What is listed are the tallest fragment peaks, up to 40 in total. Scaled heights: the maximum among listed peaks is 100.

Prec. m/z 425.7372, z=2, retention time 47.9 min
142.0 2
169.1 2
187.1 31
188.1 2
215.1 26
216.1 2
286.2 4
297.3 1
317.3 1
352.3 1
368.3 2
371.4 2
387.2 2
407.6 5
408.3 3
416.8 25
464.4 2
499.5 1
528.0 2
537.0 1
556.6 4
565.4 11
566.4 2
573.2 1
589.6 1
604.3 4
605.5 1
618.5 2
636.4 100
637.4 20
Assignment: DVATFGLK
Posterior probability: 99%
Not ruled out: none found
Chemical formula: C39H63N9O12 | Mass error: +0.3 ppm | Backbone bonds with an ion: 3 of 7 | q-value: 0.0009 | Protein match: Precursor of the S-layer proteins (slpA, Q183M8) | Species: Clostridioides difficile | Observed mass: 849.460 Da
Fragment ions: a2 187.1; b2 215.1; b3 286.2; p-18^2+ 416.8; y4 464.4; y5 565.4; y5 13C 566.4; y6-18 618.5; y6 636.4; y6 13C 637.4

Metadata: Taxonomy: Clostridioides difficile 050-P50-2011. Experimental condition: material: cells (cytoplasmic proteome); genotype: wild type; treatment: high iron; dose: 15 µM iron; time: exponential growth phase; medium: Clostridium difficile minimal medium (CDMM). The sample was digested using trypsin. Fragmentation: CID; instrument: LTQ Orbitrap Elite. Expect fragment mass errors of up to 0.5 m/z.